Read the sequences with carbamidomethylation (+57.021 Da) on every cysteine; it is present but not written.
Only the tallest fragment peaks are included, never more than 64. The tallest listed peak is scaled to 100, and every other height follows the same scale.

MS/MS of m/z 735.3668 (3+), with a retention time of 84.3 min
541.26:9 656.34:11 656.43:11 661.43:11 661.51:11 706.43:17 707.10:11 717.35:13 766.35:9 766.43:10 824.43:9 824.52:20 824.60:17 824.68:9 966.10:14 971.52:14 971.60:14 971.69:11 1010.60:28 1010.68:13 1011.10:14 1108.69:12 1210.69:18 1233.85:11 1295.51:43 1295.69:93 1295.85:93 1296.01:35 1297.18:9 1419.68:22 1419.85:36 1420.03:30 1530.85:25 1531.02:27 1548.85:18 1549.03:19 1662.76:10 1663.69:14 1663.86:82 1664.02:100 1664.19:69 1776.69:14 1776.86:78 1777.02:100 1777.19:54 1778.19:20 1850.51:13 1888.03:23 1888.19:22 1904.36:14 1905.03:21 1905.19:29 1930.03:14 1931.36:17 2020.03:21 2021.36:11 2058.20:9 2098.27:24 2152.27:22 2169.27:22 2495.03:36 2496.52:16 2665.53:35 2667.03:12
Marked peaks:
  661.43 y6
  824.52 y7
  971.60 y8
  1108.69 y9
  1419.85 y12
  1549.03 y13
  1664.02 y14
  1777.02 y15
  1905.19 y16
  2020.03 y17
  1010.60 y17^2
  541.26 b5
  656.43 b6
  1233.85 b11
  2058.20 b18
  1530.85 y13-18
  1888.03 y16-17
  766.35 y13-18^2 or y13-17^2
ID: SPDQIDEPITHFYIVTNSK
Assignment confidence: 0.99
Also possible: -
PTMs: none | Theoretical neutral mass: 2203.0797 Da | Matched intensity: 29% | Cleavages seen: 11 of 18

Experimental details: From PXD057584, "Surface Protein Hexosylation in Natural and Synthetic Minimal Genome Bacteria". Organisms in this study: Mycoplasmoides genitalium G37 and Mycoplasma mycoides subsp. capri str. GM12. Experimental condition: strain: JCVI-Syn3A; material: membrane-enriched cell fraction; genotype: synthetic minimal genome; medium: SP4 medium with 3 mg/mL maltose; time: stationary phase; extract: trypsin/Lys-C digest, C18 cleanup. Protease used: trypsin. Acquired on LTQ Orbitrap Velos Pro. MS2 resolution: low (0.5 m/z tolerance).